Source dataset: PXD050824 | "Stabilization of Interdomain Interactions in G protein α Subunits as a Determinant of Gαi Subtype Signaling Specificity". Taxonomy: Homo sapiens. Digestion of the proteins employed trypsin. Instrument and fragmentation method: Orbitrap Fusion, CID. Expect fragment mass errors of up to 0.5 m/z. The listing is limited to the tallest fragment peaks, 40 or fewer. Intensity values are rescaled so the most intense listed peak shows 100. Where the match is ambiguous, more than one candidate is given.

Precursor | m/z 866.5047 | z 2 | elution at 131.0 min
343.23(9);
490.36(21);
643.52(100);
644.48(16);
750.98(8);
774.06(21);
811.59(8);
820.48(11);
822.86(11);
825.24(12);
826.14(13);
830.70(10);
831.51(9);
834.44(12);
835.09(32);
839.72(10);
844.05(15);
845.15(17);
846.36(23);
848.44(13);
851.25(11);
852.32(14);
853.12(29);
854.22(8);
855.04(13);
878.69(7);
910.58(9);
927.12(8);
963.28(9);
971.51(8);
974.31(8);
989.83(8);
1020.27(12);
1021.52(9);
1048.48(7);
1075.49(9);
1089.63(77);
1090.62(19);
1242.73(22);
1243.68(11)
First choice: [TMT6plex]-LFPSTAQDPLGK[TMT6plex] (confidence 0.90)
Modifications: a TMT 6/10/11-plex tag on the N-terminus and a TMT 6/10/11-plex tag on K12
Elemental formula: C74[13C]8H132N16[15N]2O22
Calculated monoisotopic mass: 1730.9973 Da
Precursor error: -1.4 ppm
Protein match: MLX-interacting protein (MLXIP, Q9HAP2)
Position in protein: 648-659
Organism: Homo sapiens
Precursor neutral mass: 1730.995 Da
Order not shown by the fragments: P3-D8, P9-K12
Labelled peaks:
343.23(9) b(1)+;
490.36(21) b(2)+;
643.52(100) y(4)+;
644.48(16) y(4)+ isotope;
750.98(8) none;
774.06(21) none;
811.59(8) none;
820.48(11) none;
822.86(11) none;
825.24(12) none;
826.14(13) none;
830.70(10) none;
831.51(9) none;
834.44(12) none;
835.09(32) none;
839.72(10) none;
844.05(15) none;
845.15(17) none;
846.36(23) none;
848.44(13) none;
851.25(11) none;
852.32(14) none;
853.12(29) none;
854.22(8) none;
855.04(13) none;
878.69(7) none;
910.58(9) none;
927.12(8) none;
963.28(9) none;
971.51(8) none;
974.31(8) none;
989.83(8) none;
1020.27(12) none;
1021.52(9) none;
1048.48(7) none;
1075.49(9) none;
1089.63(77) b(8)+;
1090.62(19) b(8)+ isotope;
1242.73(22) y(10)+;
1243.68(11) y(10)+ isotope